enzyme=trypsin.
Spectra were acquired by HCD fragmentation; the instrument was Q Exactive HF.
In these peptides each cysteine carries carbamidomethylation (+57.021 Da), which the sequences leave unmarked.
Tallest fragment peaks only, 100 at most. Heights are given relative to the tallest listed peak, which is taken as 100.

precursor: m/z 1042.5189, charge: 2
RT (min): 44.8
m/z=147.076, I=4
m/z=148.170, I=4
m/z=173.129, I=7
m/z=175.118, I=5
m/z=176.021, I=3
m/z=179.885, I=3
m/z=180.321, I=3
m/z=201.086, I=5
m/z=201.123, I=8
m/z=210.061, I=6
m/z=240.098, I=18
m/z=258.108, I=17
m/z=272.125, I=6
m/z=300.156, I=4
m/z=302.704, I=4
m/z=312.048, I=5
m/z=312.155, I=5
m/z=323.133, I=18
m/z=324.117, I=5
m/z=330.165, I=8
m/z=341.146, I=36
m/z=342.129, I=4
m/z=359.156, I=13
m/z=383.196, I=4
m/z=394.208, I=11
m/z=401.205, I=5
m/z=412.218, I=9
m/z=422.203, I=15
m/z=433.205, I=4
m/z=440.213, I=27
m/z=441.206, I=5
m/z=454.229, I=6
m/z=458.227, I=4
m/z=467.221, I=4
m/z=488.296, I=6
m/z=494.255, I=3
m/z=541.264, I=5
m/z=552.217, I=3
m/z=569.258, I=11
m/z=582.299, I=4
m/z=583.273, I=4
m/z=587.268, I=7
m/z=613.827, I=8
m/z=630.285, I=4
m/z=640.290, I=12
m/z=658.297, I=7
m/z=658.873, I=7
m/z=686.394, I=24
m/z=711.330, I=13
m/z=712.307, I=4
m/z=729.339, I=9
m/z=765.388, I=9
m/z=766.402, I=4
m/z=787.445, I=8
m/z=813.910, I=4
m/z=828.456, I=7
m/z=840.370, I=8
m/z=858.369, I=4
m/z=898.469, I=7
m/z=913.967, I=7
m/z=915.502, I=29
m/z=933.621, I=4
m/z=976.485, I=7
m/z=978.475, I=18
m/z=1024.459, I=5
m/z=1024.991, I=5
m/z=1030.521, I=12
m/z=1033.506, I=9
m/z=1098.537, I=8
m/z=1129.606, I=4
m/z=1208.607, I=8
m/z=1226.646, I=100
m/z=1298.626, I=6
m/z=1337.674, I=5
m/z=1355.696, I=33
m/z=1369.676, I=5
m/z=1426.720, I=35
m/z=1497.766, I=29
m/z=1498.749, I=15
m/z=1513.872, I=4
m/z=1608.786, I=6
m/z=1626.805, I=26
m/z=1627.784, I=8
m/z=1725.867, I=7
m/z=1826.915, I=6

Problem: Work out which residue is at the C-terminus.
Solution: The residue is lysine (K).

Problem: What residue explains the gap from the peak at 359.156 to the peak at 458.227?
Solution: The peaks are 99.071 apart, matching valine (V) with residue mass 99.068.

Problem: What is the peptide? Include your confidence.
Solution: EQTVEAAEPVDQTPTGQRK
Confidence in the match: very high

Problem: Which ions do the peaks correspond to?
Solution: 1226.646 -> y11, 341.146 -> b3-H2O, 1426.720 -> y13, 1355.696 -> y12, 1497.766 -> y14, 915.502 -> y8, 440.213 -> b4-H2O, 1626.805 -> y15, 686.394 -> y6, 240.098 -> b2-H2O, 258.108 -> b2, 359.156 -> b3, 711.330 -> b7-H2O, 1030.521 -> y9, 640.290 -> b6-H2O, 569.258 -> b5-H2O, 1033.506 -> precursor-H2O++, 729.339 -> b7, 613.827 -> y11++, 330.165 -> internal-TVE, 787.445 -> y7, 840.370 -> b8-H2O, 201.123 -> internal-TV, 913.967 -> y17++, 898.469 -> y8-NH3, 658.297 -> b6, 1725.867 -> y16, 587.268 -> b5, 173.129 -> internal-TV-CO, 488.296 -> y4, 272.125 -> internal-EAA, 1826.915 -> y17, 1608.786 -> y15-H2O, 1337.674 -> y12-H2O, 201.086 -> internal-EA, 441.206 -> b4-NH3, 541.264 -> internal-PVDQT, 401.205 -> internal-TVEA, 312.155 -> internal-PVD, 858.369 -> b8, 458.227 -> b4, 1129.606 -> y10, 342.129 -> b3-NH3, 712.307 -> b7-NH3, 300.156 -> internal-VEA, 813.910 -> y15++

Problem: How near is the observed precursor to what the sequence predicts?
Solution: Theory gives m/z 1042.5164; the error is then +2.4 ppm.

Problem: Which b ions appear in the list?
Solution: b2, b3, b4, b5, b6, b7 and b8.